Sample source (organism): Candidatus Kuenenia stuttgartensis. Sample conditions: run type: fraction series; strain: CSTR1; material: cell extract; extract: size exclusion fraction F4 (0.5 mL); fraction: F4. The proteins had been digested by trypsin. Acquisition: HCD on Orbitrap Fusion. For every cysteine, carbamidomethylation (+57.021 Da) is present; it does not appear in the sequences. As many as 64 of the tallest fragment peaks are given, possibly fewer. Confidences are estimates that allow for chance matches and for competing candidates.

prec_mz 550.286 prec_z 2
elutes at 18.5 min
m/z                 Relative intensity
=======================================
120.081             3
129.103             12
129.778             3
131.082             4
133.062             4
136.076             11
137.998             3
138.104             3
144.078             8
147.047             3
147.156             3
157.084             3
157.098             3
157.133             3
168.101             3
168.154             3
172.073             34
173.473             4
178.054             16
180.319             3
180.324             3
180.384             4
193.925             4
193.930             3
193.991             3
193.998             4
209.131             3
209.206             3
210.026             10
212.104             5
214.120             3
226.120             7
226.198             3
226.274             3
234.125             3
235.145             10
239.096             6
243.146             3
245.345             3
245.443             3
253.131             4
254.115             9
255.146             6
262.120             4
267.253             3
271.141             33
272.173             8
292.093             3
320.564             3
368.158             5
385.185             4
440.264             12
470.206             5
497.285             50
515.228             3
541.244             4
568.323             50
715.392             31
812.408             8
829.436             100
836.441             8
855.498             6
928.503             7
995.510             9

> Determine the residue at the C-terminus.
Arginine (R).

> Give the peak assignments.
y8 829.436; y6 568.323; y5 497.285; b2 172.073; b3 271.141; y7 715.392; y4 440.264; internal GV-CO 129.103; b3-NH3 254.115; y2 272.173; y8-NH3 812.408; a2 144.078; internal AGP 226.120; y9 928.503; y2-NH3 255.146; b4-NH3 368.158; internal NF 262.120; b3-H2O 253.131; b4 385.185; b5-NH3 515.228; a3 243.146; imm. F 120.081; internal VN 214.120; internal NF-CO 234.125; internal GV 157.098

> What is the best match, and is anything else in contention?
NGVNFAGPAPR
Est. probability: 99%

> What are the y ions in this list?
y2, y4, y5, y6, y7, y8 and y9.

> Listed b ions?
b2, b3 and b4.

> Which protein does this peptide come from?
Similar to the Rieske Protein II of bc1 complex (qcrB, Q1Q5P2, Kuenenia stuttgartiensis), residues 132 to 142.

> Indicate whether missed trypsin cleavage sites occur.
No.